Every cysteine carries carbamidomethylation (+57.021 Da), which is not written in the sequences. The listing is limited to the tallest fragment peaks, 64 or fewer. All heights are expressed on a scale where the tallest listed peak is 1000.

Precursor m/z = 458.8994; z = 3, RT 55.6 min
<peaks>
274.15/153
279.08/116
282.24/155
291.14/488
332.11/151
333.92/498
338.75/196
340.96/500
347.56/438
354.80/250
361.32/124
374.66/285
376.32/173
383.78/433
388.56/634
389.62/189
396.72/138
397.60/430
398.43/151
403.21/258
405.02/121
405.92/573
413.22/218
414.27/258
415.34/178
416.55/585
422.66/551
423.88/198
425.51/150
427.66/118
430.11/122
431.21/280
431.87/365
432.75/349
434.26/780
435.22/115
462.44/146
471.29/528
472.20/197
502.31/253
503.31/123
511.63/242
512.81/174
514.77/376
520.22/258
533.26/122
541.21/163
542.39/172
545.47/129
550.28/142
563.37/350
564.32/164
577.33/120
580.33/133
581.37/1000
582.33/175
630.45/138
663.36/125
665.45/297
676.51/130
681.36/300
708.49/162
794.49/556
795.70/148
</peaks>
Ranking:
1. M(+15.99)REFTLFSATR [99%]
Precursor mass error: +0.1 ppm | Share of listed intensity explained: 27% | Backbone bonds with an ion: 6 of 10 | Species: Gallus gallus
Interpreted peaks:
<peaks>
274.15/153 ?
279.08/116 ?
282.24/155 ?
291.14/488 ?
332.11/151 ?
333.92/498 ?
338.75/196 ?
340.96/500 ?
347.56/438 y6(2+)
354.80/250 ?
361.32/124 ?
374.66/285 ?
376.32/173 ?
383.78/433 ?
388.56/634 ?
389.62/189 ?
396.72/138 ?
397.60/430 ?
398.43/151 ?
403.21/258 ?
405.02/121 ?
405.92/573 ?
413.22/218 ?
414.27/258 ?
415.34/178 ?
416.55/585 ?
422.66/551 ?
423.88/198 ?
425.51/150 ?
427.66/118 ?
430.11/122 ?
431.21/280 ?
431.87/365 ?
432.75/349 ?
434.26/780 y4
435.22/115 y4 isotope
462.44/146 ?
471.29/528 b7(2+)
472.20/197 ?
502.31/253 ?
503.31/123 ?
511.63/242 ?
512.81/174 ?
514.77/376 b8(2+)
520.22/258 ?
533.26/122 ?
541.21/163 ?
542.39/172 ?
545.47/129 ?
550.28/142 b9(2+)
563.37/350 ?
564.32/164 ?
577.33/120 ?
580.33/133 b4
581.37/1000 y5
582.33/175 y5 isotope
630.45/138 ?
663.36/125 b5-18
665.45/297 ?
676.51/130 ?
681.36/300 b5
708.49/162 ?
794.49/556 b6
795.70/148 ?
</peaks>

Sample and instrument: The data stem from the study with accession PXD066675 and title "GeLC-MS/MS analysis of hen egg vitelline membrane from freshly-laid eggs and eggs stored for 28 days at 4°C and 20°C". The sample material stems from Gallus gallus. Conditions of this sample: strain: Lohmann Tradition laying hens; material: egg vitelline membrane; time: 0 days (freshly laid); treatment: none (freshly laid). The proteins were cleaved with trypsin. Acquisition was done on LTQ Orbitrap Velos. Expect fragment mass errors of up to 0.5 m/z.